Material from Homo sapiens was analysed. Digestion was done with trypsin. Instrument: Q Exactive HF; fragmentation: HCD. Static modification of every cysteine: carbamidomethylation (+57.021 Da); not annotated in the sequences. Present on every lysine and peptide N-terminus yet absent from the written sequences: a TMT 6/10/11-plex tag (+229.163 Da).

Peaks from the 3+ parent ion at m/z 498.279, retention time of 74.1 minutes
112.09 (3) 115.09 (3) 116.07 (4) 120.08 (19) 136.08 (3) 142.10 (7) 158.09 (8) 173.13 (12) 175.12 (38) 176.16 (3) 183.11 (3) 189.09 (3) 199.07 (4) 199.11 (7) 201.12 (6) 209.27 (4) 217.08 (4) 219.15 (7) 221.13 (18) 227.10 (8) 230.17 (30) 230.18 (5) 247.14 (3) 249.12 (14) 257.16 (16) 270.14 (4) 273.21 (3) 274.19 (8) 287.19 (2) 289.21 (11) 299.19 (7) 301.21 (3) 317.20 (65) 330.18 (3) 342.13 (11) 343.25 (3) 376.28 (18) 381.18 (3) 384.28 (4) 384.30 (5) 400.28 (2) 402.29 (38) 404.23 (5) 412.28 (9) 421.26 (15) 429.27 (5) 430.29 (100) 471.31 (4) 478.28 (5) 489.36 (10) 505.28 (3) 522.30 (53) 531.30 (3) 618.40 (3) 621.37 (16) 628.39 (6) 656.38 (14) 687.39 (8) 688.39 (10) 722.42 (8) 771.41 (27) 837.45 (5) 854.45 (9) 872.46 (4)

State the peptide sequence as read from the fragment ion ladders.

Converting the precursor at m/z 498.279 (3+) to neutral mass gives 1491.815 Da.

For the y series, read from the C-terminus and start from water plus a proton (19.018):
y1 175.12: +156.10 = R
y2 274.19: +99.07 = V
y3 421.26: +147.07 = F
y4 522.30: +101.04 = T
y5 621.37: +99.07 = V
y6 722.42: +101.05 = T
y7 837.45: +115.03 = D
MH+ minus the last y ion: 655.37 = a gap (residues unknown)

b series (read from the N-terminus; start 1.007, a proton):
b1 317.20: +316.19 = S with the terminal +229.16
b2 430.29: +113.09 = L/I
b4 656.38: +226.09 = a gap, perhaps E + P
b5 771.41: +115.03 = D
b6 872.46: +101.05 = T

The steps fix SL{226.09}DTVTFVR, where a mass stands for residues that they leave open. L is written for L/I.

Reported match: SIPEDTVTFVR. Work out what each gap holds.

226.09 Da is PE, whose residues add up to 226.095.
The peptide's calculated mass is 1491.814 Da.

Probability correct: 0.99
Labelled peaks:
112.09 immonium R-17
120.08 immonium F
158.09 y_1-17
173.13 internal-TV-28
175.12 y_1
183.11 internal-TV-18
189.09 internal-DT-28
199.07 internal-DT-18
199.11 internal-PE-28
201.12 internal-TV
217.08 internal-DT
219.15 internal-FV-28
221.13 internal-TF-28
227.10 internal-PE
230.17 intact tag
247.14 internal-FV
249.12 internal-TF
257.16 y_2-17
274.19 y_2
289.21 a_1
317.20 b_1
342.13 internal-PED
402.29 a_2
404.23 y_3-17
412.28 b_2-18
421.26 y_3
430.29 b_2
505.28 y_4-17
522.30 y_4
621.37 y_5
628.39 a_4
656.38 b_4
722.42 y_6
771.41 b_5
837.45 y_7
854.45 b_6-18
872.46 b_6